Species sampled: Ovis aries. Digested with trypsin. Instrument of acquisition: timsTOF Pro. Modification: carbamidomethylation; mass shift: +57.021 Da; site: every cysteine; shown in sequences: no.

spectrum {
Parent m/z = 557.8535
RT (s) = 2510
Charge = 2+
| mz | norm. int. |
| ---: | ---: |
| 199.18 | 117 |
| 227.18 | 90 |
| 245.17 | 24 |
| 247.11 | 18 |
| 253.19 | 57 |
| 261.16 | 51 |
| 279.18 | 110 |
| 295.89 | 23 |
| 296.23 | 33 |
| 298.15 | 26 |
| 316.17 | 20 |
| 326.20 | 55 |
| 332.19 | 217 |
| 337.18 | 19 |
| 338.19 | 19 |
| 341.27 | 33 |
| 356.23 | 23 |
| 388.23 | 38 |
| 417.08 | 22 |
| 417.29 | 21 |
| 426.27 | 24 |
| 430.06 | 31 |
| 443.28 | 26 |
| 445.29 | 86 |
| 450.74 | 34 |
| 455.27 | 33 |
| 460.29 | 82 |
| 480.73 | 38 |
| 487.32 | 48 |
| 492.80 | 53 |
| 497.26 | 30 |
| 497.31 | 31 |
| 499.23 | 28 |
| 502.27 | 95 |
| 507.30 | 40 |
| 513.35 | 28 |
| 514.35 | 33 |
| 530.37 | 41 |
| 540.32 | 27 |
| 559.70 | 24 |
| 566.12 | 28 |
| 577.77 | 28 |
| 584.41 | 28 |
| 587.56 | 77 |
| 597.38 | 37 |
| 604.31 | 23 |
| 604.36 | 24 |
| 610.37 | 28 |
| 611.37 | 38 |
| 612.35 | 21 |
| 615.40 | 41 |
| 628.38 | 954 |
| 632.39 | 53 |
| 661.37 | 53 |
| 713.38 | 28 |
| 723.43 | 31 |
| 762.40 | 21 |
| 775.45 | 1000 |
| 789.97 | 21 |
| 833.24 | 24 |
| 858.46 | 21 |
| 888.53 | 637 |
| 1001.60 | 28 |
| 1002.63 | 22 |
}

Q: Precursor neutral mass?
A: (m/z − 1.00728) × 2 = 1113.692 Da.

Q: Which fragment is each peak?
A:
mz,ion
775.45,y7
628.38,y6
888.53,y8
199.18,a2
279.18,y5^2
227.18,b2
445.29,internal-LLFA
460.29,y4
492.80,y9-17^2
261.16,internal-LF
487.32,b4
388.23,y7^2
610.37,y6-18
1001.60,y9
540.32,y5-17
356.23,y3-17
316.17,internal-FAP

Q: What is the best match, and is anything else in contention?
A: LLLFAPSVVR [0.99]

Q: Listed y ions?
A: y4, y5, y6, y7, y8 and y9.

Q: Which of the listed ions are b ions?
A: b2 and b4.

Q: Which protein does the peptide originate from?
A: C4a anaphylatoxin (JEQ12_010479, A0A835ZMV3), residues 241 to 250; number of other genes with the same peptide: 5.